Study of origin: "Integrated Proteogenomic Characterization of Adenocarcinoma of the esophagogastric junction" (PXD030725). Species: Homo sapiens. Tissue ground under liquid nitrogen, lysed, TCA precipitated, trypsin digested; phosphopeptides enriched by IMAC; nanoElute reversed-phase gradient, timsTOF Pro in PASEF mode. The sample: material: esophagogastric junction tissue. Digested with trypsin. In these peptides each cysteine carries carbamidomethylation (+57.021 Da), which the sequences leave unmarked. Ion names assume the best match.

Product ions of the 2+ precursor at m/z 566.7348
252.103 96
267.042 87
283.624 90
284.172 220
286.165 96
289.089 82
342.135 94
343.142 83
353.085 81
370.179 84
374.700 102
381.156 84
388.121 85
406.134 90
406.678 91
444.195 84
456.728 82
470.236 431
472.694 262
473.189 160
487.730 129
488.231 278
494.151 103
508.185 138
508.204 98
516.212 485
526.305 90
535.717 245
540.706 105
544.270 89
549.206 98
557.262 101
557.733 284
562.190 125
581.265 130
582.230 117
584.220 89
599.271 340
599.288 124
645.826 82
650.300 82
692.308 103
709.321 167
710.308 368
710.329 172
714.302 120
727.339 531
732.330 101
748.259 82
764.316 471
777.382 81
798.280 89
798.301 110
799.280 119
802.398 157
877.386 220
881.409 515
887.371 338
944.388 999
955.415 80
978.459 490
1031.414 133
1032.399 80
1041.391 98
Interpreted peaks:
y2	284.172
b4-H2O	388.121
b4	406.134
y7 2+	444.195
y4	470.236
y8 2+	472.694
y9 2+	516.212
parent-H2O 2+	557.733
y5-H2O	581.265
y5	599.271
y6-H2O	709.321
y6-NH3	710.308
y6	727.339
y7	887.371
y8	944.388
y9	1031.414
What it could be: {"TSGCQEGEHK": "near certain"}
Theoretical neutral mass: 1131.4615 Da
Error: -5.7 ppm
Cleavages seen: 7 of 9
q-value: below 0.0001
Observed mass: 1131.455 Da
Cleavage: one end was not made by the enzyme